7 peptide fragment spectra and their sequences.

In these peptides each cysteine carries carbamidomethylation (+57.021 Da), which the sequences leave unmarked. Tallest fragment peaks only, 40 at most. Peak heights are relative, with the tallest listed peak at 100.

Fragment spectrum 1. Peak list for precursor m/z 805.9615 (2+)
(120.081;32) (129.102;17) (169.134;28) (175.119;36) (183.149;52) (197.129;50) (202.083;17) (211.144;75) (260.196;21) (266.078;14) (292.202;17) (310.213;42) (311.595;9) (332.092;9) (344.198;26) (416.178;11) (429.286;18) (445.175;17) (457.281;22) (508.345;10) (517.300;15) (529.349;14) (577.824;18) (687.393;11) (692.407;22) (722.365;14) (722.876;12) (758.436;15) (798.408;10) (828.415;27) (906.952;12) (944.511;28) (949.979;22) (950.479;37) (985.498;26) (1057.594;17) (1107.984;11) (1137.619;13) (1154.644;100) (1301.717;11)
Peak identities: y2 +LK (260.196); y4 +EQ (517.300); y6 +GI (687.393); y7 +A (758.436); y9 +GE (944.511); y10 +L (1057.594); y11 +P (1154.644); y11(2+) (577.824); y12 +F (1301.717); b2 +LP (211.144); b3 +V (310.213); b4 +F (457.281); y1-H2O (129.102); y11-NH3 (1137.619); b3-H2O (292.202); a2 (183.149); a4 (429.286); PV-CO internal (169.134); PV internal (197.129); PVF internal (344.198); imm(F) (120.081)
Suggested sequence: LPVFPLGEAGIEQLK
Confidence: 99%

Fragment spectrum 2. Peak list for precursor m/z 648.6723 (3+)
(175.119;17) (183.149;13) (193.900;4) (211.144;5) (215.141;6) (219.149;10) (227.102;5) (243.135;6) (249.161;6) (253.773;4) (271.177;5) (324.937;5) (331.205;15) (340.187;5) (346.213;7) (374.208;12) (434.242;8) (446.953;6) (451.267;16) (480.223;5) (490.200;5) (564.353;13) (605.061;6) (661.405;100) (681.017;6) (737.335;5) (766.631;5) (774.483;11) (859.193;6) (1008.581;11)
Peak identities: y1 +R (175.119); y3 +YL (451.267); y4 +L (564.353); y5 +P (661.405); y5(2+) (331.205); y6 +L (774.483); y8 +SF (1008.581); b3 +VFV (346.213); y2-NH3 (271.177); y3-NH3 (434.242); a2 (219.149); LP-CO internal (183.149); LP internal (211.144); PLY internal (374.208); VM[Oxidation]DQ internal (490.200)
Suggested sequence: VFVM[Oxidation]DQAESFLPLYLR
Confidence: 90%

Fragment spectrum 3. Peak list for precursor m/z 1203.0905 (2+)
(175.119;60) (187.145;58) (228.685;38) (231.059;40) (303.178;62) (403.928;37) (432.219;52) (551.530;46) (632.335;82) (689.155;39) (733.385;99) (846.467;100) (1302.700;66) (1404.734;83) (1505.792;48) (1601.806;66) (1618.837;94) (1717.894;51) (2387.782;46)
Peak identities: y1 +R (175.119); y2 +Q (303.178); y3 +E (432.219); y5 +SL (632.335); y6 +T (733.385); y7 +L (846.467); y11 (1302.700); y14 +NTT (1618.837); y15 +V (1717.894); y14-NH3 (1601.806); a2 (187.145); DD internal (231.059)
Suggested sequence: TLNDDEVNTTTQNILTSLEQR
Confidence: 90%

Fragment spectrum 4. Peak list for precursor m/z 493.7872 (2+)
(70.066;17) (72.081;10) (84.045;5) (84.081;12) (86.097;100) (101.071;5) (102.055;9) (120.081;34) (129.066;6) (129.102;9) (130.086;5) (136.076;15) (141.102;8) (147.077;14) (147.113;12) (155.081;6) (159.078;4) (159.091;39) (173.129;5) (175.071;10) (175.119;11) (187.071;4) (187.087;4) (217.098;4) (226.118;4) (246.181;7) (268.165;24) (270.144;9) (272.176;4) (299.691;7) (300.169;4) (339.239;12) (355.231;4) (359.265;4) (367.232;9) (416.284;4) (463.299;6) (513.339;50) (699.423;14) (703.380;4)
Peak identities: y1 +K (147.113); y2 +V (246.181); y3 +L (359.265); y4 +G (416.284); y5 +P (513.339); y6 +W (699.423); b2 +SS (175.071); y1-H2O (129.102); y1-NH3 (130.086); b3-H2O (270.144); a2 (147.077); PG internal (155.081); PGL internal (268.165); LW-CO internal (272.176); LW internal (300.169); PGLV internal (367.232); imm(P) (70.066); imm(V) (72.081); imm(K-NH3) (84.081); imm(L/I) (86.097); imm(W) (159.091)
Suggested sequence: SSLWPGLVK
Confidence: 99%

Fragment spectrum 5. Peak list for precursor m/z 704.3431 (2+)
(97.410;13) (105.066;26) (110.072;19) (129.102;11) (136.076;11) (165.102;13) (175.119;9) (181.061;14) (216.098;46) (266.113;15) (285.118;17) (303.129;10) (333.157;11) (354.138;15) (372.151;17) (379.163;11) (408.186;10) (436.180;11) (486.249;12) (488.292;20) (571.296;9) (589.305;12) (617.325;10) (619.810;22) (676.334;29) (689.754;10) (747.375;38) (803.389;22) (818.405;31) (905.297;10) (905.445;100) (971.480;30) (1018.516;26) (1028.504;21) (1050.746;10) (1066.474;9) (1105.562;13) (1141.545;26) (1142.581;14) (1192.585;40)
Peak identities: y1 +R (175.119); y6 (589.305); y7 +S (676.334); y8 +A (747.375); y9 +A (818.405); y10 +S (905.445); y11 +I (1018.516); y12 +S (1105.562); y13 +S (1192.585); b2 +SQ (216.098); b3 +S (303.129); y6-H2O (571.296); b3-H2O (285.118); b4-H2O (372.151)
Suggested sequence: SQSSISAASSANAAR
Confidence: 99%

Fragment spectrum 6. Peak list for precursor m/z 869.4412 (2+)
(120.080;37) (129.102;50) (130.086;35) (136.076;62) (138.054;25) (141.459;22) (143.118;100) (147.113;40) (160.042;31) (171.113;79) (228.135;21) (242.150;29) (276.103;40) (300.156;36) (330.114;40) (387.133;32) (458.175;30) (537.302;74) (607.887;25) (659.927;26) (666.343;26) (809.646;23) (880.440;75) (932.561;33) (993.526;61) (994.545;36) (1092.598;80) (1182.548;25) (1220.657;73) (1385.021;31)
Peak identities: y1 +K (147.113); y5 (537.302); y6 +E (666.343); y8 +DV (880.440); y9 +I (993.526); y10 +V (1092.598); y12 +GA (1220.657); b2 +GL (171.113); b3 +E (300.156); y1-H2O (129.102); y1-NH3 (130.086); a2 (143.118); GAV internal (228.135); AM[Oxidation]G internal (276.103); imm(Y) (136.076)
Suggested sequence: GLEAM[Oxidation]GAVIDVEGGYIK
Confidence: 99%

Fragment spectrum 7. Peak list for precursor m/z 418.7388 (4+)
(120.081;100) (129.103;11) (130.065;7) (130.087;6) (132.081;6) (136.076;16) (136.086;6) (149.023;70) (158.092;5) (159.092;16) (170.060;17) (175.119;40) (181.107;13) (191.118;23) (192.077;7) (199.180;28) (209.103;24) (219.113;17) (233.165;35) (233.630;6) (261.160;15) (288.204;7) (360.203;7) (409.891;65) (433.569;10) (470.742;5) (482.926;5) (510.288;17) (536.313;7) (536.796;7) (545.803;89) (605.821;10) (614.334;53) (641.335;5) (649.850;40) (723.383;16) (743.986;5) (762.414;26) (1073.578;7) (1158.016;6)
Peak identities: y1 +R (175.119); y2 +I (288.204); y4 +FT (536.313); y6 +PE (762.414); y8(2+) +TR (510.288); y9(2+) +A (545.803); y10(2+) +H (614.334); y10(3+) (409.891); y11(2+) +A (649.850); y11(3+) (433.569); y12(2+) +F (723.383); y1-NH3 (158.092); y9-NH3 (1073.578); y9-H2O(2+) (536.796); y10-NH3(2+) (605.821); y11-NH3(2+) (641.335); a2 (199.180); AH-CO internal (181.107); FA-CO internal (191.118); AH internal (209.103); FA internal (219.113); LF-CO internal (233.165); LF internal (261.160); imm(F) (120.081)
Suggested sequence: LLFAHATRPEFTIR
Confidence: 99%

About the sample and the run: The digest was prepared with trypsin. Data were collected with HCD fragmentation on Q Exactive.